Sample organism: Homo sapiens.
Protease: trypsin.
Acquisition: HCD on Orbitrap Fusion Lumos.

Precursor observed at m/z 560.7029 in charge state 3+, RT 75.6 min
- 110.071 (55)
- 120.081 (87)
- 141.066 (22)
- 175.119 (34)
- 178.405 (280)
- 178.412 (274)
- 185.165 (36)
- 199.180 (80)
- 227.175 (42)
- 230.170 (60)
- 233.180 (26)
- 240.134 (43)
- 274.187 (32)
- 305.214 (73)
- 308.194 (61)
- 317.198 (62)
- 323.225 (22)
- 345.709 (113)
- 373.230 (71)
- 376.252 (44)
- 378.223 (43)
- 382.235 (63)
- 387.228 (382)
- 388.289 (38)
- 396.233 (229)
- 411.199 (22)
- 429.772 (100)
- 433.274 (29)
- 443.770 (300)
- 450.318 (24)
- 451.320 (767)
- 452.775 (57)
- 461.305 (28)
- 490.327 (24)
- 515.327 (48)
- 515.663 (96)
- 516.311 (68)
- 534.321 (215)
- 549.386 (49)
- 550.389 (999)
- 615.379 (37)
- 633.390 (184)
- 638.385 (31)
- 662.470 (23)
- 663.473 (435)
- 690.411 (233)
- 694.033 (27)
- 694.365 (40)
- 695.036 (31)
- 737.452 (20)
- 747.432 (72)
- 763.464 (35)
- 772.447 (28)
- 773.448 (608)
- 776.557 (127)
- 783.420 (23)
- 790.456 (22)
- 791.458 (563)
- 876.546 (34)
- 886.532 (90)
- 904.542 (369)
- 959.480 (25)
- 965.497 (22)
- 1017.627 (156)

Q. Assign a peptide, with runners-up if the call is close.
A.
1. [+304.2071]-AGTVGTLLIVK[+304.2071] - secure

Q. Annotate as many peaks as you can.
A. {"y1": 451.320, "y2": 550.389, "y3": 663.473, "y4": 776.557, "b1": 376.252, "b2": 433.274, "b3": 534.321, "b4": 633.390, "b5": 690.411, "b6": 791.458, "b7": 904.542, "b8": 1017.627, "b3-H2O": 516.311, "b4-H2O": 615.379, "b6-H2O": 773.448, "b7-H2O": 886.532, "a6": 763.464, "a7": 876.546, "int(LL-CO)": 199.180, "int(LL)": 227.175, "intact tag": 305.214}